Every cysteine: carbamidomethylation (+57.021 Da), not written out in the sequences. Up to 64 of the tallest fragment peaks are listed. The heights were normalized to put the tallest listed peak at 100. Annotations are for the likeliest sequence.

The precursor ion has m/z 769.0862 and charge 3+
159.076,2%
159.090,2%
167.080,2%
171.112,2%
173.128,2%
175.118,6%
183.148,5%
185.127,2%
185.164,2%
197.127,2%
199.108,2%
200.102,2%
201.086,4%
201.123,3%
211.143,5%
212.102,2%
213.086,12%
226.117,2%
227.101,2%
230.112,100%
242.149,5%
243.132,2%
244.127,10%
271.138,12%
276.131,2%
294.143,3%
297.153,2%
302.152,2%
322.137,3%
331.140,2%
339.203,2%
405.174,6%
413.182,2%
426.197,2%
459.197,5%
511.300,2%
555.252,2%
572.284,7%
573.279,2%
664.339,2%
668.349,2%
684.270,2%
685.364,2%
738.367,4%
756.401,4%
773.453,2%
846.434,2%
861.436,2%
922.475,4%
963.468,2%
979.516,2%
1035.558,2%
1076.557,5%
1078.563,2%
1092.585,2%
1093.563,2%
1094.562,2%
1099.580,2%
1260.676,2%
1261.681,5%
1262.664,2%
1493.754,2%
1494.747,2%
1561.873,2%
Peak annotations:
171.112,internal GI
173.128,internal SL-CO
183.148,internal IP-CO
185.127,internal LA
200.102,internal AQ
201.123,internal SL
211.143,internal IP
212.102,y2-H2O+
213.086,y2-NH3+
226.117,internal GVS-H2O
230.112,y2+
242.149,internal QL
244.127,internal GVS
271.138,b3+
302.152,internal MGI
331.140,internal AQM
459.197,b5+
555.252,b6-NH3+
572.284,b6+
668.349,b7-NH3+
685.364,b7+
738.367,b14-H2O++
756.401,b8+
1078.563,b21-NH3++
1099.580,b11+
1493.754,b14+
1494.747,b14+ isotope
Candidate: AAQMGILALMVHEQLGVSLIPN (high)
Modifications: none; Formula: C102H173N27O29S2; Calculated monoisotopic mass: 2304.2334 Da; Precursor mass error: +1.5 ppm; Cleavages seen: 8 of 21; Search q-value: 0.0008; Neutral mass: 2304.237 Da

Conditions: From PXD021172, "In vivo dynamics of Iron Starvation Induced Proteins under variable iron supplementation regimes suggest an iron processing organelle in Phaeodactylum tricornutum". The sample under study is from Phaeodactylum tricornutum. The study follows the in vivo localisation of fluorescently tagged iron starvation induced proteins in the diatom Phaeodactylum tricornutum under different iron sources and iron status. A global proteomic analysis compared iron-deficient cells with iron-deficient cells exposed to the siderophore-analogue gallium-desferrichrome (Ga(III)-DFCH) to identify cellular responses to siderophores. Sample conditions: material: cells. Proteins were cut into peptides with trypsin. The data come from Q Exactive Plus.